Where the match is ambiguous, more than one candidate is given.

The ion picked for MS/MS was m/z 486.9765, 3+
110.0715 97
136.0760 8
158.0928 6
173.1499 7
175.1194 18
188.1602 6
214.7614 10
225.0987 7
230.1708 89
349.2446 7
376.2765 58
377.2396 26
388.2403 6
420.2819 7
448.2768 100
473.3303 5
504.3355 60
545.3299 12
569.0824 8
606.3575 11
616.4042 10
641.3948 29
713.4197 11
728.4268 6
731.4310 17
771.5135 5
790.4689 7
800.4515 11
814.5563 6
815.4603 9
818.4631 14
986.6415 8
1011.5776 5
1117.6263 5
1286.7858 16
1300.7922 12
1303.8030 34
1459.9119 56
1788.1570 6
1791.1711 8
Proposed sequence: (+229.16)-AGVK(+229.16)ATLNAR [strong, 90%]
PTMs: a TMT 6/10/11-plex tag on the N-terminus and a TMT 6/10/11-plex tag on K4 | Explained intensity: 15% | Bonds covered: 3 of 9 | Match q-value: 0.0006 | From protein: DNA replication licensing factor MCM6 (MCM6, Q14566) | Protein positions: 487-496 | Observed mass: 1457.908 Da | Residues the ladder does not order: A1-K4, A5-T6, L7-A9
What each peak is: 158.0928 y(1)-NH3 | 175.1194 y(1) | 230.1708 whole tag | 814.5563 b(4) | 986.6415 b(6)

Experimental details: The sample was sourced from Homo sapiens. Digestion: trypsin. These spectra were measured on Q Exactive HF-X. Fragment m/z values are singly charged equivalents where a charge could be assigned, and as recorded otherwise.